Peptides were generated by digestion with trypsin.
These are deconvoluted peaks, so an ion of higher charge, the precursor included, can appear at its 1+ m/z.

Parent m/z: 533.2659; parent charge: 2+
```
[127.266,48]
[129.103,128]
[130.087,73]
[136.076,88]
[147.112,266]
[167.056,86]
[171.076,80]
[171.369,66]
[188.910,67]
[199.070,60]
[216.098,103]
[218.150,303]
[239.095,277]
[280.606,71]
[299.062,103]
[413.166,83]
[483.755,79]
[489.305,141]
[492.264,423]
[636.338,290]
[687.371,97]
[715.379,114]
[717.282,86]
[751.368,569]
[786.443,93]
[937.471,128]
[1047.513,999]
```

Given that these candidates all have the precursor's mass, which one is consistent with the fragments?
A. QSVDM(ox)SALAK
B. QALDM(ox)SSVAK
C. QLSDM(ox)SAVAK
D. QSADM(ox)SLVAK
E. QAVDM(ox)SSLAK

A; QSVDM(ox)SALAK. Compare the matched b and y ions: 7 for A, 3 for B, 3 for C, 4 for D and 3 for E.

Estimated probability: 0.99
Peaks accounted for: 129.103 -> y1-H2O+; 130.087 -> y1-NH3+; 147.112 -> y1+; 199.070 -> b2-NH3+; 216.098 -> b2+; 218.150 -> y2+; 413.166 -> b4-NH3+; 489.305 -> y5+; 636.338 -> y6+; 687.371 -> y7-CH4SO+; 717.282 -> b7-H2O+; 751.368 -> y7+; 937.471 -> y9+